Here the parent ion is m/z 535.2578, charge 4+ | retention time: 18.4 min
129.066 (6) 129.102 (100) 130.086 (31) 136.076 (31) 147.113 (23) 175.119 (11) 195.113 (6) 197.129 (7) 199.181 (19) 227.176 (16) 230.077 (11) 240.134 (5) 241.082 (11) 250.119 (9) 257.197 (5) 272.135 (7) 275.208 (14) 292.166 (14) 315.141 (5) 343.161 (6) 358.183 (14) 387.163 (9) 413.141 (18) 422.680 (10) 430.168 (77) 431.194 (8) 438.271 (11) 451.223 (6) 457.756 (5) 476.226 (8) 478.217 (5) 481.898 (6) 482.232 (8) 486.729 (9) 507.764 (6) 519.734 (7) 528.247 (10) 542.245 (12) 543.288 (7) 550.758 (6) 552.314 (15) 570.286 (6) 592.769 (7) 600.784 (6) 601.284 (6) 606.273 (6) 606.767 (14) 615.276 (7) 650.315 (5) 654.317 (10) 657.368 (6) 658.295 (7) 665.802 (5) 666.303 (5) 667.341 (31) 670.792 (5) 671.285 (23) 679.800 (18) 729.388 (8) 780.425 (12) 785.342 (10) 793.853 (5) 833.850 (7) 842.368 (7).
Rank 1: [Carbamyl]-DRDEREKQEEIDNYKK
Match confidence: high
Modified residues: carbamylation on the N-terminus; Chemical formula: C87H140N28O35; Precursor error: -0.7 ppm; Matched intensity: 70%; Bonds covered: 12 of 15; Source protein: ELKS/Rab6-interacting/CAST family member 1 (ERC1, Q8IUD2); Location: 637-652; Stretches of unproven order: D1-R2, E4-E6
Fragment ions: 129.10 y1-H2O | 430.17 b3 | 136.08 imm(Y) | 667.34 y5 | 130.09 y1-NH3 | 147.11 y1 | 671.29 b10-NH3(2+) | 413.14 b3-NH3 | 679.80 b10(2+) | 552.31 y4 | 292.17 YK internal | 275.21 y2 | 606.77 b9-NH3(2+) | 780.43 y6 | 542.25 b8-NH3(2+) | 230.08 DN internal | 438.27 y3 | 422.68 b6(2+) | 785.34 b12-NH3(2+) | 486.73 b7(2+) | 272.14 RD internal | 615.28 b9(2+) | 543.29 EREK internal | 842.37 b13-NH3(2+) | 550.76 b8(2+) | 606.27 b9-H2O(2+) | 343.16 IDN internal | 570.29 y13(3+) | 257.20 y2-H2O | 650.32 y5-NH3 | 478.22 b7-NH3(2+) | 315.14 b2 | 670.79 b10-H2O(2+) | 793.85 b12(2+)

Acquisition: This one is from Homo sapiens. Conditions of this sample: clinical group: histologically normal; time: fetal; material: testis; extract: basic reversed-phase peptide fractionation; method: basic reversed-phase fractionation, LTQ Orbitrap Elite; fraction: 13. Proteins were cut into peptides with trypsin. Fragmentation type: HCD.